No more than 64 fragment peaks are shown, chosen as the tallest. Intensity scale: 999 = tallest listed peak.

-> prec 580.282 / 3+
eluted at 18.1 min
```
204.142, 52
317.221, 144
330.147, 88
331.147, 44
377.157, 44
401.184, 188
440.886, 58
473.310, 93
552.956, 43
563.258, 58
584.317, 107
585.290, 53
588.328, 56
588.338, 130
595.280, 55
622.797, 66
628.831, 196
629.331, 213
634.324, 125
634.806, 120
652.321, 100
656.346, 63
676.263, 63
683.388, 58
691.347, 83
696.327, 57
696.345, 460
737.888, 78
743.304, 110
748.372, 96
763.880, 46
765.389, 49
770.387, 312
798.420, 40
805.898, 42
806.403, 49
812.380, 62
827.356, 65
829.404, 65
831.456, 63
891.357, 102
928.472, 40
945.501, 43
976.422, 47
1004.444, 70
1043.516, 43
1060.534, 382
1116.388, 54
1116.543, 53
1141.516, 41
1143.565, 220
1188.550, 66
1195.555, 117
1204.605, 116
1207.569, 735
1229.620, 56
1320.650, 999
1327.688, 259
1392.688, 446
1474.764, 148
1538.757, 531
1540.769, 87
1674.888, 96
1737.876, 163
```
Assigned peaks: 317.221 = y3, 330.147 = b3-H2O, 401.184 = b4-H2O, 473.310 = y5, 588.338 = y6, 595.280 = y11-H2O^2+, 652.321 = y12-NH3^2+, 696.345 = y13^2+, 831.456 = y8, 891.357 = b8-NH3, 928.472 = y9-NH3, 945.501 = y9, 1043.516 = y10-NH3, 1060.534 = y10, 1143.565 = y11-CH4SO, 1207.569 = y11, 1320.650 = y12, 1327.688 = y13-CH4SO, 1474.764 = y14-CH4SO, 1538.757 = y14
Best match: EAFALM(ox)DNDKDGVIGK - secure
Mods: oxidation on M6
Backbone bonds with an ion: 10 of 15
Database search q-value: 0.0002
Residues the ladder does not order: E1-A2, D9-K10, G12-V13, I14-K16

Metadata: Digest: trypsin. The mass spectrometer was timsTOF Pro.